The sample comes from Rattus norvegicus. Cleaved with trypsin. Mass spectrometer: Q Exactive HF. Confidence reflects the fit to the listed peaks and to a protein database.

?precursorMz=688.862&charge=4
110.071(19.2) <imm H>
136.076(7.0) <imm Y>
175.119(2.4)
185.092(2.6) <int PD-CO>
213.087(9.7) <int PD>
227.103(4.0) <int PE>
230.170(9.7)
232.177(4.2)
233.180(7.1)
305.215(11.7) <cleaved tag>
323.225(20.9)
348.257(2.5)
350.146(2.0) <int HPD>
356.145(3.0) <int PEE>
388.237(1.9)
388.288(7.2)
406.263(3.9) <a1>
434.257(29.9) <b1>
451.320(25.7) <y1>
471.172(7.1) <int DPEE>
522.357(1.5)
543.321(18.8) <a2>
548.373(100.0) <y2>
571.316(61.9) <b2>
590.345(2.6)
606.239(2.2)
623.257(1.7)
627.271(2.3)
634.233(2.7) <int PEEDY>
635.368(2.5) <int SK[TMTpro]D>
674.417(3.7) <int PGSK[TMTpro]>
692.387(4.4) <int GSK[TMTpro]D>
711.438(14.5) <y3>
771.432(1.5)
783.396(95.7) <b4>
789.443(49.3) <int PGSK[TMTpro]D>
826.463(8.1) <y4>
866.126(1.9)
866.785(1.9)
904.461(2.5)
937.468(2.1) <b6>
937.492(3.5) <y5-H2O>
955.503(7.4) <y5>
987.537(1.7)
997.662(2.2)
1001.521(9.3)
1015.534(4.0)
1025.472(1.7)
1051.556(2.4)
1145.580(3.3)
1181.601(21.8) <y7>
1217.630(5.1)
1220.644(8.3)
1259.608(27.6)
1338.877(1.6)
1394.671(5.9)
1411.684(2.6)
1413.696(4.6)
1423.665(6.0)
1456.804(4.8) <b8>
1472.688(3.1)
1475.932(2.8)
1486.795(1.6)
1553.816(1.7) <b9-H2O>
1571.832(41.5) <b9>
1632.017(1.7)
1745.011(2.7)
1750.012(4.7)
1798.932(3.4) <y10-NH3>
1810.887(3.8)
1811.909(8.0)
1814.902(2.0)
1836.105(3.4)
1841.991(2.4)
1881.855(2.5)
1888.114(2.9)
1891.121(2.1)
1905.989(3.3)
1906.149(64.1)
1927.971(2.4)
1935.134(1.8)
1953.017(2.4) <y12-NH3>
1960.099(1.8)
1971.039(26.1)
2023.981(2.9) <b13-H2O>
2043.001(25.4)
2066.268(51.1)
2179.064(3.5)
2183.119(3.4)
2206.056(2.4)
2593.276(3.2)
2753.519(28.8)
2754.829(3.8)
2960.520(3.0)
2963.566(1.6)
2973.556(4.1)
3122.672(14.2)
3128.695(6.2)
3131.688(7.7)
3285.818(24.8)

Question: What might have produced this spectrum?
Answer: {"[TMTpro]-EHPDPGSK[TMTpro]DPEEDYPK[TMTpro]": "99%"}

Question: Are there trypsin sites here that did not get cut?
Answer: 1 found, after K8.

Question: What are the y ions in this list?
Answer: y1, y2, y3, y4, y5 and y7.

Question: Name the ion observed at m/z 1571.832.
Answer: m/z 1571.832 is identified as b9, representing the first 9 residues (EHPDPGSKD), charge 1+.

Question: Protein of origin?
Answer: ASH2 like histone lysine methyltransferase complex subunit (Ash2l, A0A0G2JT90), residues 233 to 248.